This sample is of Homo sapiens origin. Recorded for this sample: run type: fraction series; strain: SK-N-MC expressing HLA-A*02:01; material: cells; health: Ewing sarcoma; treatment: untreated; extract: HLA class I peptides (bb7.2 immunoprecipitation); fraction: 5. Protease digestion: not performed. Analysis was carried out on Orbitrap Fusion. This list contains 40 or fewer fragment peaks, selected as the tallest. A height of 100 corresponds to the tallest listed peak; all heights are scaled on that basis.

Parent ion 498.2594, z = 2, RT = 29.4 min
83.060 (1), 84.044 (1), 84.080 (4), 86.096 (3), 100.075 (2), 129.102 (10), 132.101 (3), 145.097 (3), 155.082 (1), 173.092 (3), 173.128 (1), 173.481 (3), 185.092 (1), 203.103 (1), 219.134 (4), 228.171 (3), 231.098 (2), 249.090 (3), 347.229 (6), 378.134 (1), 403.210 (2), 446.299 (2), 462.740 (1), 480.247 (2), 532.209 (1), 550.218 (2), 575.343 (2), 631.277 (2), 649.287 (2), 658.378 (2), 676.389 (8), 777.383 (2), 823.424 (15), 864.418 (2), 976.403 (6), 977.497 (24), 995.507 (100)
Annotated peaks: [(132.101, "y1"), (219.134, "y2"), (347.229, "y3"), (446.299, "y4"), (575.343, "y5"), (676.389, "y6"), (823.424, "y7"), (462.740, "y8++"), (173.092, "b2"), (550.218, "b5"), (649.287, "b6"), (777.383, "b7"), (864.418, "b8"), (658.378, "y6-H2O"), (403.210, "y7-H2O++"), (155.082, "b2-H2O"), (532.209, "b5-H2O"), (631.277, "b6-H2O"), (145.097, "a2"), (995.507, "precursor"), (378.134, "internal M(ox)TE"), (84.044, "immonium E-H2O"), (84.080, "immonium K-NH3"), (86.096, "immonium L/I")]
Sequence: ATM(ox)TEVKSL - high
Theoretical neutral mass: 994.5005 Da; Intensity explained: 75%; Bond coverage: 8 of 8; Protein match: Serine-threonine kinase receptor-associated protein (STRAP, Q9Y3F4); Protein's organism: Homo sapiens; Residues whose order the peaks leave open: none